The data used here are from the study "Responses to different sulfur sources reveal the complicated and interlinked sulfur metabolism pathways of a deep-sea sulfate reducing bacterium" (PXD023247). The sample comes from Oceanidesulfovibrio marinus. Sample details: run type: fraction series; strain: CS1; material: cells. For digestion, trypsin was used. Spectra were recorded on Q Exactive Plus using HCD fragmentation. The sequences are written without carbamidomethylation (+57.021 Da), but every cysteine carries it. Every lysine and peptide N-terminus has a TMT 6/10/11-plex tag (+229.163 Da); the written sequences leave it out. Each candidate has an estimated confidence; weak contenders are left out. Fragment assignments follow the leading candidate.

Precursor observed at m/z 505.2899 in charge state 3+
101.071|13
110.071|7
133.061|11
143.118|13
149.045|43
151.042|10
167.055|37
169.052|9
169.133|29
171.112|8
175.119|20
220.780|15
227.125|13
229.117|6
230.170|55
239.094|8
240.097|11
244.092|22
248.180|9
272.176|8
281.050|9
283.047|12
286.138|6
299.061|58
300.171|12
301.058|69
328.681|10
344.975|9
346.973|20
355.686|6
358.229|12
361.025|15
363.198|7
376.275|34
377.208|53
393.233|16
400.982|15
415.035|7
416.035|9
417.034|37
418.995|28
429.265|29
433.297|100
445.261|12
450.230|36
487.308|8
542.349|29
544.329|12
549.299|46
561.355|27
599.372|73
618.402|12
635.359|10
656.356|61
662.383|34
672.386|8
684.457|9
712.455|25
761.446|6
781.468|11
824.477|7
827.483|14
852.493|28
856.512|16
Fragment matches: [(175.12, "y1"), (230.17, "whole tag"), (363.20, "y3"), (445.26, "b2"), (450.23, "y4"), (549.30, "y5"), (656.36, "b5"), (662.38, "y6"), (761.45, "y7")]
Shortlist:
* NTPGGPVLVSSTR | firm
PTMs: only the fixed ones; Elemental formula: C62[13C]4H113N18[15N]O21; Precursor mass error: +1.0 ppm; Protein: IMP cyclohydrolase (DQK91_04830, A0A6P1ZNU9); Precursor neutral mass: 1512.848 Da; Order not shown by the fragments: N1-T2, P3-G5, S11-T12